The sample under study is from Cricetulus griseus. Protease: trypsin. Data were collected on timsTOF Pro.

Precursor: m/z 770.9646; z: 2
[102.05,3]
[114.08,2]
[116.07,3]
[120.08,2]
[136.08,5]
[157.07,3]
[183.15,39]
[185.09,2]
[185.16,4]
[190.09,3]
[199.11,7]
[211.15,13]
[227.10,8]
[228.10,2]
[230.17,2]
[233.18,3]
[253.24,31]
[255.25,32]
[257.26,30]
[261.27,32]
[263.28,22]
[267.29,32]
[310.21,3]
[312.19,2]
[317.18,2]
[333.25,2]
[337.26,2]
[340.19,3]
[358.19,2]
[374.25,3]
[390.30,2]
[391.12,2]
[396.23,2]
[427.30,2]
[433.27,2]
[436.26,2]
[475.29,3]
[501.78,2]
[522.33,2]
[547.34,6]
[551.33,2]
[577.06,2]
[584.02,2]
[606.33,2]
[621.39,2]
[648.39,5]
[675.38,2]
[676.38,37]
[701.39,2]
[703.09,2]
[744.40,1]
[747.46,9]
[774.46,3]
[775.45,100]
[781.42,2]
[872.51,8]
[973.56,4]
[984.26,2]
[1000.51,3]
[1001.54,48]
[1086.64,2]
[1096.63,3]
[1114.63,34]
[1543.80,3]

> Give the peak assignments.
imm E 102.05
int. LP-28 183.15
int. PE-28 199.11
int. LP 211.15
int. PE 227.10
int. PLV 310.21
int. PEL 340.19
a1 390.30
y4 427.30
b2 547.34
a3 648.39
b3 676.38
a4 747.46
b4 775.45
b5 872.51
b6 1001.54
a7 1086.64
b7-18 1096.63
b7 1114.63

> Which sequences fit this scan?
[TMTpro]-IEEVPELPLVV 0.98

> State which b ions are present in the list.
b2, b3, b4, b5, b6 and b7.

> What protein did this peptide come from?
Large ribosomal subunit protein uL4 (Rpl4, A0A9J7FZF7), residues 144 to 154 (shared; other genes: 8).